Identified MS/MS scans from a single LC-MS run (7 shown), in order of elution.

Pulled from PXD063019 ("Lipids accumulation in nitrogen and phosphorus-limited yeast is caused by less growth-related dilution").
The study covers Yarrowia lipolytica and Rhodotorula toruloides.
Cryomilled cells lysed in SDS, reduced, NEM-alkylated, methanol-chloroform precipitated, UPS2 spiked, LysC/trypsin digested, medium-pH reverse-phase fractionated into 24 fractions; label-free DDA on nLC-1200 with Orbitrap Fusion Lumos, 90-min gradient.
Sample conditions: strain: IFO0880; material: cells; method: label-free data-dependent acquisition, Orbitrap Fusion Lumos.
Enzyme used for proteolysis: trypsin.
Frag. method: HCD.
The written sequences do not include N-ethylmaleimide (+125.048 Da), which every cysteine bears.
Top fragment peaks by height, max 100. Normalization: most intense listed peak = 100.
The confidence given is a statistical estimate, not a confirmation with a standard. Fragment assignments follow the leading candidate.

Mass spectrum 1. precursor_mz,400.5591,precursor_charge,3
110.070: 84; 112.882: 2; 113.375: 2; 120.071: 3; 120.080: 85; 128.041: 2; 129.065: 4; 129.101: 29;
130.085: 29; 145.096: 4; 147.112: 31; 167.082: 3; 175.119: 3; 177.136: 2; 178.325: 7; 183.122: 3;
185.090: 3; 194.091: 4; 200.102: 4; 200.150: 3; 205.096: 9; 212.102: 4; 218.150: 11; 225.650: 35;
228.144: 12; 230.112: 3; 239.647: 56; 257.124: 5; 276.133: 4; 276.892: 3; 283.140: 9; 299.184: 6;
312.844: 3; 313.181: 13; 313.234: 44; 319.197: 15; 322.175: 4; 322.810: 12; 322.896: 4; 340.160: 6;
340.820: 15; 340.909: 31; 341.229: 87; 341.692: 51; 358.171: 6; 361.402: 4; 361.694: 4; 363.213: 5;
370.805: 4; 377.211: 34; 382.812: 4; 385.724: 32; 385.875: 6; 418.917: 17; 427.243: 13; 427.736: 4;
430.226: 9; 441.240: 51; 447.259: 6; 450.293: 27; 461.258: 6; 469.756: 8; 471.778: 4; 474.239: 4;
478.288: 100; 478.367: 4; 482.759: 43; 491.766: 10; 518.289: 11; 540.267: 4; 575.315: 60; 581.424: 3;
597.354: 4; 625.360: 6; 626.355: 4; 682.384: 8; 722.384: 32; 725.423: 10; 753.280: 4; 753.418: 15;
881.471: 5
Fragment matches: 147.112 (y(1)), 218.150 (y(2)), 319.197 (y(3)), 447.259 (y(4)), 518.289 (y(5)), 575.315 (y(6)), 722.384 (y(7)), 361.694 (y(7)^2), 430.226 (y(8)^2), 228.144 (b(2)), 341.229 (b(3)), 478.288 (b(4)), 239.647 (b(4)^2), 625.360 (b(5)), 313.181 (b(5)^2), 682.384 (b(6)), 341.692 (b(6)^2), 753.418 (b(7)), 377.211 (b(7)^2), 881.471 (b(8)), 441.240 (b(8)^2), 491.766 (b(9)^2), 129.101 (y(1)-H2O), 130.085 (y(1)-NH3), 461.258 (b(4)-NH3), 482.759 (b(9)-H2O^2), 200.150 (a(2)), 313.234 (a(3)), 450.293 (a(4)), 725.423 (a(7)), 129.065 (GA internal), 200.102 (AQ internal), 205.096 (FG internal), 212.102 (QT-H2O internal), 230.112 (QT internal), 257.124 (GAQ internal), 276.133 (FGA internal), 358.171 (GAQT internal), 110.070 (imm(H)), 120.080 (imm(F))
Possible identities:
1. RAIHFGAQTAK - 99%
PTMs: none | Precursor mass error: -1.3 ppm

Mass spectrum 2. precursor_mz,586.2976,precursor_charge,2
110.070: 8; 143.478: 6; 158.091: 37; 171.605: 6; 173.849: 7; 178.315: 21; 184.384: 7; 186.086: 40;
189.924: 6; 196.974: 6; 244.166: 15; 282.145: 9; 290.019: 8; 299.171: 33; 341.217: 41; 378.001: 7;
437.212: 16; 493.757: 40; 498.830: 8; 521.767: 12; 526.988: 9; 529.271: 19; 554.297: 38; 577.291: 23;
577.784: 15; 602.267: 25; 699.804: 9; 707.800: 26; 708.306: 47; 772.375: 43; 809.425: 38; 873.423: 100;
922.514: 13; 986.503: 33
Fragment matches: 602.267 (y(6)), 772.375 (y(8)), 873.423 (y(9)), 437.212 (y(9)^2), 986.503 (y(10)), 493.757 (y(10)^2), 529.271 (y(11)^2), 186.086 (b(2)), 299.171 (b(3)), 809.425 (y(9)-CH4SO), 282.145 (b(3)-NH3), 158.091 (a(2)), 554.297 (prec-CH4SO^2), 577.291 (prec-H2O^2), 577.784 (prec-NH3^2), 110.070 (imm(H))
Possible identities:
1. NALTGLHM[Oxidation]GGGK - 90%
PTMs: oxidation on M8 | Precursor mass error: -0.8 ppm

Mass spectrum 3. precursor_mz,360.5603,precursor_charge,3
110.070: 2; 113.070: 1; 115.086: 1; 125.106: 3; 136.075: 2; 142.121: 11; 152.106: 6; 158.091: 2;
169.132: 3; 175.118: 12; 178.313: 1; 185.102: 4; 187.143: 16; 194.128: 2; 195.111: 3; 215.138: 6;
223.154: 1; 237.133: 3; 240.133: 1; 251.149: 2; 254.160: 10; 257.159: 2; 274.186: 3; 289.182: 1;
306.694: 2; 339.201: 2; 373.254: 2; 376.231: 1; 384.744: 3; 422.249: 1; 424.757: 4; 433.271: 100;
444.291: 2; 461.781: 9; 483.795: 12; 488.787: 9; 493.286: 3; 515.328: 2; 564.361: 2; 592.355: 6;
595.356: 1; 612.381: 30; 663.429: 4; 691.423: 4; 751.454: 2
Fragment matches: 175.118 (y(1)), 274.186 (y(2)), 373.254 (y(3)), 444.291 (y(4)), 515.328 (y(5)), 612.381 (y(6)), 306.694 (y(6)^2), 384.744 (y(7)^2), 433.271 (y(8)^2), 289.182 (y(8)^3), 483.795 (y(9)^2), 215.138 (b(2)), 158.091 (y(1)-NH3), 257.159 (y(2)-NH3), 595.356 (y(6)-NH3), 751.454 (y(7)-NH3), 376.231 (y(7)-NH3^2), 424.757 (y(8)-NH3^2), 187.143 (a(2)), 240.133 (PAA internal), 254.160 (PR internal), 339.201 (PAAV internal), 422.249 (PRPA internal), 493.286 (PRPAA internal), 592.355 (PRPAAV internal)
Possible identities:
1. LTPRPAAVVR - 99%
PTMs: none | Precursor mass error: -1.9 ppm

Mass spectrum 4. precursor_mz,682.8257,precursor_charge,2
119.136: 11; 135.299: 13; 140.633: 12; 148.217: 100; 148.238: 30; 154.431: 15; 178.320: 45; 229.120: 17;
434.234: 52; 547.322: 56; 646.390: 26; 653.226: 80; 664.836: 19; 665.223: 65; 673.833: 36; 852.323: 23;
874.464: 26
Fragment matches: 434.234 (y(4)), 547.322 (y(5)), 646.390 (y(6)), 874.464 (y(8)), 229.120 (b(2)), 673.833 (prec-H2O^2)
Possible identities:
1. VEDM[Oxidation]NNVITASR - 90%
PTMs: oxidation on M4 | Precursor mass error: -2.4 ppm

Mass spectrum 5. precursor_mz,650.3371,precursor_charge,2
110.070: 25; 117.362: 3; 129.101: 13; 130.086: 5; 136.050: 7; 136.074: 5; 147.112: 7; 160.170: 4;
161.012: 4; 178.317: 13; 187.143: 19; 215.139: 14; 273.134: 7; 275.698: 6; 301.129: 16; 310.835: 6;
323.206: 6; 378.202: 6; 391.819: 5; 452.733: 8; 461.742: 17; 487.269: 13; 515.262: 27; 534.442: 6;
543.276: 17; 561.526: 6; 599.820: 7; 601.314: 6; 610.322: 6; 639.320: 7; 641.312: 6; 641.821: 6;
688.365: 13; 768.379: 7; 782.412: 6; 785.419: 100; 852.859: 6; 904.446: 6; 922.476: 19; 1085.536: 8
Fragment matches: 147.112 (y(1)), 688.365 (y(7)), 785.419 (y(8)), 922.476 (y(9)), 461.742 (y(9)^2), 1085.536 (y(10)), 543.276 (y(10)^2), 599.820 (y(11)^2), 215.139 (b(2)), 378.202 (b(3)), 515.262 (b(4)), 782.412 (b(7)), 129.101 (y(1)-H2O), 130.086 (y(1)-NH3), 768.379 (y(8)-NH3), 452.733 (y(9)-H2O^2), 187.143 (a(2)), 487.269 (a(4)), 641.821 (prec-NH3^2), 273.134 (YH-CO internal), 301.129 (YH internal), 110.070 (imm(H)), 136.074 (imm(Y))
Possible identities:
1. TLYHPGLAEGNK - 99%
PTMs: none | Precursor mass error: -1.7 ppm

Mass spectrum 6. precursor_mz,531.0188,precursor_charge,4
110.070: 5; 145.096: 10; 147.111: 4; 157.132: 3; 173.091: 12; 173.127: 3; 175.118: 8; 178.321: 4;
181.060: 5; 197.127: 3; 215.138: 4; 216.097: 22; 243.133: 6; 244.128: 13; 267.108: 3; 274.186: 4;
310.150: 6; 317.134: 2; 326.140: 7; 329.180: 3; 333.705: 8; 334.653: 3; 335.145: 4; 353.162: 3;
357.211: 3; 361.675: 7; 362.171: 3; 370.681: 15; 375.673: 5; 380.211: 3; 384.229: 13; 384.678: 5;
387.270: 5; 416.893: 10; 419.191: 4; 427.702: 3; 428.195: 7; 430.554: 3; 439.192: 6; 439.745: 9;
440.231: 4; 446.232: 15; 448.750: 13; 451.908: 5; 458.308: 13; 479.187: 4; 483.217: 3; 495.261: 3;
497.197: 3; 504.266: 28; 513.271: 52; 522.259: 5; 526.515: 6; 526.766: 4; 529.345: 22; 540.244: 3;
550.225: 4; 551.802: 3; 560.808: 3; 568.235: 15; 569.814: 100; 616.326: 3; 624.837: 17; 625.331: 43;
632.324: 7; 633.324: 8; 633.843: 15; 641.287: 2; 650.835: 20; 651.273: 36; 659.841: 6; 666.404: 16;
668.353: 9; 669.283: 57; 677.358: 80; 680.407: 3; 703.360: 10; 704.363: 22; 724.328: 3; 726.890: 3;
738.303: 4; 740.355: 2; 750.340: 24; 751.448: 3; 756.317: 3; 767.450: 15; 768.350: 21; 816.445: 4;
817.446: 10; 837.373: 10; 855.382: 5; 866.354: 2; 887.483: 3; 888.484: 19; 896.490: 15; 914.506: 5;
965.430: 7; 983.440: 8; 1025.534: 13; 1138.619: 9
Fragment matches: 175.118 (y(1)), 274.186 (y(2)), 387.270 (y(3)), 458.308 (y(4)), 529.345 (y(5)), 666.404 (y(6)), 333.705 (y(6)^2), 767.450 (y(7)), 384.229 (y(7)^2), 896.490 (y(8)), 448.750 (y(8)^2), 1025.534 (y(9)), 513.271 (y(9)^2), 1138.619 (y(10)), 569.814 (y(10)^2), 380.211 (y(10)^3), 633.843 (y(11)^2), 677.358 (y(12)^2), 451.908 (y(12)^3), 726.890 (y(13)^2), 173.091 (b(2)), 310.150 (b(3)), 439.192 (b(4)), 568.235 (b(5)), 669.283 (b(6)), 335.145 (b(6)^2), 768.350 (b(7)), 384.678 (b(7)^2), 855.382 (b(8)), 428.195 (b(8)^2), 983.440 (b(9)), 439.745 (y(8)-H2O^2), 504.266 (y(9)-H2O^2), 560.808 (y(10)-H2O^2), 624.837 (y(11)-H2O^2), 625.331 (y(11)-NH3^2), 668.353 (y(12)-H2O^2), 550.225 (b(5)-H2O), 651.273 (b(6)-H2O), 326.140 (b(6)-H2O^2), 750.340 (b(7)-H2O), 375.673 (b(7)-H2O^2), 837.373 (b(8)-H2O), 419.191 (b(8)-H2O^2), 965.430 (b(9)-H2O), 483.217 (b(9)-H2O^2), 145.096 (a(2)), 641.287 (a(6)), 740.355 (a(7)), 526.515 (prec-H2O^4), 526.766 (prec-NH3^4), 215.138 (LE-CO internal), 216.097 (SQ internal), 243.133 (LE internal), 267.108 (HE internal), 329.180 (SQL internal), 497.197 (HEET internal), 110.070 (imm(H))
Possible identities:
1. TAHEETVSQLEETHAALVR - 99%
PTMs: none | Precursor mass error: -1.7 ppm
Probably mixed in: TAAIAGDLEAK, charge 2, m/z 530.29; its peaks: 147.111 (y(1)), 244.128 (b(3)), 357.211 (b(4)), 632.324 (y(6)), 703.360 (y(7)), 816.445 (y(8)), 887.483 (y(9))

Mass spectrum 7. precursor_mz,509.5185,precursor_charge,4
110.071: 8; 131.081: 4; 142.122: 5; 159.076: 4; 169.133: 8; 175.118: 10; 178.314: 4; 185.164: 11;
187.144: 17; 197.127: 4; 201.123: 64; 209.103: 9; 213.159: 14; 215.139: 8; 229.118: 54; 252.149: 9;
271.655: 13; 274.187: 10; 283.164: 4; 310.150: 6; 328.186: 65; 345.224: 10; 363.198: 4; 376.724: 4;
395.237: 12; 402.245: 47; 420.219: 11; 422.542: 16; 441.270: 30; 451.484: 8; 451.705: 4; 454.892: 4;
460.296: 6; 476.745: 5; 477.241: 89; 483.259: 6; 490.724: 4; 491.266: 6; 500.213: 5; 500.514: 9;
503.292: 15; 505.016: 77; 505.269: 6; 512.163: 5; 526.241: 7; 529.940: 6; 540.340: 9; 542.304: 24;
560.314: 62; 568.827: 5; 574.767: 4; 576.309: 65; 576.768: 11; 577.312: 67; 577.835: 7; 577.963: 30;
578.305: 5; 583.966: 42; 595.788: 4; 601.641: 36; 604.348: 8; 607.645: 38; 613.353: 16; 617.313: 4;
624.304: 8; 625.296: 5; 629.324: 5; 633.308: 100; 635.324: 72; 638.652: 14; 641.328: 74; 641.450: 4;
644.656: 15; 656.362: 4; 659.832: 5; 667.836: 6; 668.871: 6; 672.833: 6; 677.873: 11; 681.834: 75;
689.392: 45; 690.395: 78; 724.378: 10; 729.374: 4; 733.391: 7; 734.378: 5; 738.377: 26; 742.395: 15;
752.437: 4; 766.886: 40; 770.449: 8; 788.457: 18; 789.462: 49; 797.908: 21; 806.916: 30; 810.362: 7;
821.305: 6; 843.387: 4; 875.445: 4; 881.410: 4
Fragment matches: 175.118 (y(1)), 274.187 (y(2)), 345.224 (y(3)), 402.245 (y(4)), 503.292 (y(5)), 252.149 (y(5)^2), 560.314 (y(6)), 770.449 (y(8)), 577.835 (y(11)^2), 613.353 (y(12)^2), 677.873 (y(13)^2), 742.395 (y(14)^2), 806.916 (y(15)^2), 875.445 (y(16)^2), 583.966 (y(16)^3), 607.645 (y(17)^3), 641.328 (y(18)^3), 215.139 (b(2)), 810.362 (b(7)), 633.308 (b(11)^2), 422.542 (b(11)^3), 681.834 (b(12)^2), 454.892 (b(12)^3), 738.377 (b(13)^2), 766.886 (b(14)^2), 542.304 (y(6)-H2O), 271.655 (y(6)-H2O^2), 752.437 (y(8)-H2O), 376.724 (y(8)-H2O^2), 568.827 (y(11)-H2O^2), 604.348 (y(12)-H2O^2), 668.871 (y(13)-H2O^2), 733.391 (y(14)-H2O^2), 797.908 (y(15)-H2O^2), 197.127 (b(2)-H2O), 624.304 (b(11)-H2O^2), 672.833 (b(12)-H2O^2), 729.374 (b(13)-H2O^2), 187.144 (a(2)), 505.016 (prec-H2O^4), 131.081 (GT-CO internal), 159.076 (GT internal), 209.103 (AH internal), 310.150 (TAH internal), 110.071 (imm(H)), 505.269 (prec-H2O^4+i)
Possible identities:
1. LTAHEEEALRDPLGTGAVR - 99%
PTMs: none | Precursor mass error: -2.2 ppm